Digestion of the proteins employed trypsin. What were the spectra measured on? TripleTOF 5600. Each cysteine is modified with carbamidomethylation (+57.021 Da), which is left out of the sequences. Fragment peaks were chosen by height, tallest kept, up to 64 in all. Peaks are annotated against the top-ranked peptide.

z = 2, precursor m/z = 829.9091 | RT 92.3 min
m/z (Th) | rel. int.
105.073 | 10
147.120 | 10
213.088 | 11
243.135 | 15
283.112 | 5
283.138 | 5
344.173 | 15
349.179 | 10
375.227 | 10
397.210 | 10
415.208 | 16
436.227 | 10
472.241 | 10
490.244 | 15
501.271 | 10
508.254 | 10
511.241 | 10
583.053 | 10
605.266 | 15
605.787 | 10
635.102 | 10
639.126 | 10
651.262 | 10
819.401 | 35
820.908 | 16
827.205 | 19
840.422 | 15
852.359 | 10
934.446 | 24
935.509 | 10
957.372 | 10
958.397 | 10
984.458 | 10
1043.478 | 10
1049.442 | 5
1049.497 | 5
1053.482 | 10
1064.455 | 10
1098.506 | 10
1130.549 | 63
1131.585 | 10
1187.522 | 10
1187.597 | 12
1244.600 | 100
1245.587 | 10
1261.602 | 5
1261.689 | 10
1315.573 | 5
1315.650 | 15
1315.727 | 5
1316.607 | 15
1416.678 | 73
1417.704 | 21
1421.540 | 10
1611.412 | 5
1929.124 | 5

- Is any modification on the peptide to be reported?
  Modifications to report: none.

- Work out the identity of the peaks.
  - y3 +LDK, 375.23
- y4 +D, 490.24
- y7 +LTD, 819.40
- y8 +D, 934.45
- y10 +PV, 1130.55
- y11 +G, 1187.60
- y12 +G, 1244.60
- y13 +A, 1315.65
- y14 +T, 1416.68
- b2 +LE, 243.14
- b5 +TAG, 472.24
- b9, 840.42
- y9-18^2+, 508.25
- b4-18, 397.21
- b6-18, 511.24
- precursor-18^2+, 820.91

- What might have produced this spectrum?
  LETAGGPVDLTDDLDK, probability 99%

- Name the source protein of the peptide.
  Plastid-lipid-associated protein 6, chloroplastic (PAP6, Q9LW57), residues 119 to 134 (other genes whose proteins hold it: 2).